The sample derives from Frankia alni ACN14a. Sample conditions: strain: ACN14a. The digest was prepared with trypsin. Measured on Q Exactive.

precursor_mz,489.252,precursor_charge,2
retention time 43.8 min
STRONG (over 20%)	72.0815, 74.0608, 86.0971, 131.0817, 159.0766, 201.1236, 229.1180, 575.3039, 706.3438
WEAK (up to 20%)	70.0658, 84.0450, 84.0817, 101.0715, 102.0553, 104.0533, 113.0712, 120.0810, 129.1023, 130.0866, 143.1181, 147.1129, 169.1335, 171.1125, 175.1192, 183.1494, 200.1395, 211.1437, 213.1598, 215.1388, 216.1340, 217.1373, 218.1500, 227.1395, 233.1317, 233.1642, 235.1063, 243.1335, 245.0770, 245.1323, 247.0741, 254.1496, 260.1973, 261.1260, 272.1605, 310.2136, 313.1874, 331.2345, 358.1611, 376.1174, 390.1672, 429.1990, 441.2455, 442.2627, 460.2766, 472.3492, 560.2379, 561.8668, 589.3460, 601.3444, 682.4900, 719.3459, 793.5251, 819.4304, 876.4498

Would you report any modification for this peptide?
None to report.

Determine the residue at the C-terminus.
Residue: lysine (K).

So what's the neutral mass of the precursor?
In daltons, 976.489, from (m/z − 1.00728) × 2.

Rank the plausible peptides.
TGLMDELAK (confidence 0.99)

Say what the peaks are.
147.1129 (y1+), 218.1500 (y2+), 331.2345 (y3+), 460.2766 (y4+), 575.3039 (y5+), 706.3438 (y6+), 819.4304 (y7+), 876.4498 (y8+), 159.0766 (b2+), 272.1605 (b3+), 129.1023 (y1-H2O+), 130.0866 (y1-NH3+), 200.1395 (y2-H2O+), 201.1236 (y2-NH3+), 442.2627 (y4-H2O+), 254.1496 (b3-H2O+), 74.0608 (a1+), 131.0817 (a2+), 143.1181 (internal GL-CO), 171.1125 (internal GL), 215.1388 (internal EL-CO), 217.1373 (internal LM-CO), 243.1335 (internal EL), 245.0770 (internal DE), 245.1323 (internal LM), 247.0741 (internal MD), 358.1611 (internal DEL), 376.1174 (internal MDE), 429.1990 (internal DELA), 84.0450 (immonium E-H2O), 84.0817 (immonium K-NH3), 86.0971 (immonium L/I), 102.0553 (immonium E), 104.0533 (immonium M)